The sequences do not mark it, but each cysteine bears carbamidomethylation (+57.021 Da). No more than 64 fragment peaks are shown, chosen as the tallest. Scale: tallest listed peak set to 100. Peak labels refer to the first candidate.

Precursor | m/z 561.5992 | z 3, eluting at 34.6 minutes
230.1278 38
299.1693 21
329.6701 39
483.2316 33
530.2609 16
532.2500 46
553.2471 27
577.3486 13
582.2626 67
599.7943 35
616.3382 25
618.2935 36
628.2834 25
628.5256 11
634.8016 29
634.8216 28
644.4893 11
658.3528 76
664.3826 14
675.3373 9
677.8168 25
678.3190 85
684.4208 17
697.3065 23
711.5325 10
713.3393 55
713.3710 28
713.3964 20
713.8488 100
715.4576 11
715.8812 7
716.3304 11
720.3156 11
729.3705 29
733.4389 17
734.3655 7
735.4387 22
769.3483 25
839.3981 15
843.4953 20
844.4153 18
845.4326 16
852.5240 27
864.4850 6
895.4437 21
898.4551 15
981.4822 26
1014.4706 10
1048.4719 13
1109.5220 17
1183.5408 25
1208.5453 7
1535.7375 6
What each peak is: 658.3528 = y6, 329.6701 = y6^2+, 844.4153 = y7, 981.4822 = y8, 1109.5220 = y10, 677.8168 = y13^2+, 713.3393 = y14^2+, 618.2935 = b12^2+, 230.1278 = a2
Match: AWASASGAHWPLDDAK
Reliability: high
Modified residues: none | Molecular formula: C76H107N21O23 | Calculated mass: 1681.7849 Da | Mass error: -5.4 ppm | Share of listed intensity explained: 25% | Backbone bonds with an ion: 7 of 15 | Taxon: Caulobacter vibrioides | Stretches of unproven order: A1-W2, S4-S6, G7-A8, P11-L12, D13-K16

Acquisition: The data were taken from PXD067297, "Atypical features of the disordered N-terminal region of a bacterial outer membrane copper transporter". This sample is of Caulobacter vibrioides NA1000 origin. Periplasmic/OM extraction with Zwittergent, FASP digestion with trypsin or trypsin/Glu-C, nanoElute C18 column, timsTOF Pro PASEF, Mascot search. Conditions of this sample: strain: NA1000; medium: PYE. Protein digestion was performed with trypsin. Data acquired on timsTOF Pro.